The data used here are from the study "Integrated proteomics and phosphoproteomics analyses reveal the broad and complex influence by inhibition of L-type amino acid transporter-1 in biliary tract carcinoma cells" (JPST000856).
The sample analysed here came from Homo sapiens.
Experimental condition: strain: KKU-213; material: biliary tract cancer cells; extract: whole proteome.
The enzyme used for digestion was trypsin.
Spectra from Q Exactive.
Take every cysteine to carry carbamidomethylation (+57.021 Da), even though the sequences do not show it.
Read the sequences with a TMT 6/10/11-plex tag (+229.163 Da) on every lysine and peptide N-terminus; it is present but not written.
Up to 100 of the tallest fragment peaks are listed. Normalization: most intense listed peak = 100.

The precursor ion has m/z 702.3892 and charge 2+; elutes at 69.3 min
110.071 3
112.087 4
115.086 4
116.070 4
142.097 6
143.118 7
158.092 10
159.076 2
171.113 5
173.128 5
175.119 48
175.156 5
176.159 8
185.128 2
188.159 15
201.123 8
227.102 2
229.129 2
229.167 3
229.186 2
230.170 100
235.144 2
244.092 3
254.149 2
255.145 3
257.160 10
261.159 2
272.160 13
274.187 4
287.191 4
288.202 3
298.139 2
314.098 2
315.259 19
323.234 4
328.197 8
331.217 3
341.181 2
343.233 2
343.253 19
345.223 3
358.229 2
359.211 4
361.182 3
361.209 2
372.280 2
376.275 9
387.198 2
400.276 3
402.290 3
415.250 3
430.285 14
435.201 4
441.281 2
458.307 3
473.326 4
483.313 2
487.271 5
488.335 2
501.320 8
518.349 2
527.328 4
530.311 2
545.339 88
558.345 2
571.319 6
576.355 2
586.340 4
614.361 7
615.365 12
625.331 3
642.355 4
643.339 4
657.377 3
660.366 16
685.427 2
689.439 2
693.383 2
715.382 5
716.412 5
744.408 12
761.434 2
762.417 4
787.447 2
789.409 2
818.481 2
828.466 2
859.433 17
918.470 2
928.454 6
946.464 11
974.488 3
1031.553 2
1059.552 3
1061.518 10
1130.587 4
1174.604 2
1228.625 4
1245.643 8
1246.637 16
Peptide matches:
1. ISANEN[+0.9840]SLAVR | 0.99
Modified residues: deamidation on N6
Theoretical neutral mass: 1402.7619 Da
Precursor mass error: +1.4 ppm
Bonds covered: 10 of 10
Protein match: LIM domain and actin-binding protein 1 (LIMA1, Q9UHB6)
Location: 325-335
Organism: Homo sapiens
Residues whose order the peaks leave open: none
Identified fragments: 175.119: y1; 274.187: y2; 345.223: y3; 458.307: y4; 545.339: y5; 660.366: y6; 789.409: y7; 974.488: y9; 1061.518: y10; 343.253: b1; 430.285: b2; 501.320: b3; 615.365: b4; 744.408: b5; 859.433: b6; 946.464: b7; 1059.552: b8; 1130.587: b9; 158.092: y1-NH3; 257.160: y2-NH3; 328.197: y3-NH3; 441.281: y4-NH3; 527.328: y5-H2O; 642.355: y6-H2O; 643.339: y6-NH3; 483.313: b3-H2O; 928.454: b7-H2O; 315.259: a1; 402.290: a2; 473.326: a3; 716.412: a5; 918.470: a7; 1031.553: a8; 693.383: precursor-H2O²⁺; 143.118: AV-CO internal; 159.076: SA internal; 171.113: AV internal; 173.128: SL-CO internal; 185.128: LA internal; 201.123: SL internal; 244.092: NE internal; 254.149: SLA-H2O internal; 272.160: SLA internal; 112.087: Imm-R-NH3; 230.170: whole tag